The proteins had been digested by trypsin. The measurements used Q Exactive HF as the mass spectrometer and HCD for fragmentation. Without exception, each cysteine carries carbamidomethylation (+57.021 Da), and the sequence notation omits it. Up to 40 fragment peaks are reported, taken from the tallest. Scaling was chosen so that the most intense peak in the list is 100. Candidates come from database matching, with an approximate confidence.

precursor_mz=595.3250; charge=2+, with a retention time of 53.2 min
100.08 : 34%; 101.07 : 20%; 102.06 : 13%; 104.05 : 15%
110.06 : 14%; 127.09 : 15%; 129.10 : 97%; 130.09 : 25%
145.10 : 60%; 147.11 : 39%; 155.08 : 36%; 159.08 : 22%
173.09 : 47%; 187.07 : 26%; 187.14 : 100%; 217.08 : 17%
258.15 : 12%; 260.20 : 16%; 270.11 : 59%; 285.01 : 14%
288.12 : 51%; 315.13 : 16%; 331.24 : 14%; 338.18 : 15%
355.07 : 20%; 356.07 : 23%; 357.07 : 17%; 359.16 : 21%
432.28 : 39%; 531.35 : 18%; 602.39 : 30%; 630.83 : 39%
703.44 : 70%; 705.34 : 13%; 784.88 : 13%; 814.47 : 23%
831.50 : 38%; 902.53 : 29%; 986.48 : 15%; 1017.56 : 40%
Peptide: ATDAQTAVTALK (very high)
PTMs: none
Theoretical neutral mass: 1188.6350 Da
Precursor error: +0.4 ppm
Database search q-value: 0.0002
Precursor neutral mass: 1188.635 Da
What each peak is: 147.11 is y1, 260.20 is y2, 331.24 is y3, 432.28 is y4, 531.35 is y5, 602.39 is y6, 703.44 is y7, 831.50 is y8, 902.53 is y9, 1017.56 is y10, 173.09 is b2, 288.12 is b3, 359.16 is b4, 129.10 is y1-H2O, 130.09 is y1-NH3, 814.47 is y8-NH3, 155.08 is b2-H2O, 270.11 is b3-H2O, 145.10 is a2, 159.08 is int. DA-CO, 187.07 is int. DA, 217.08 is int. TD, 315.13 is int. DAQ, 101.07 is imm. Q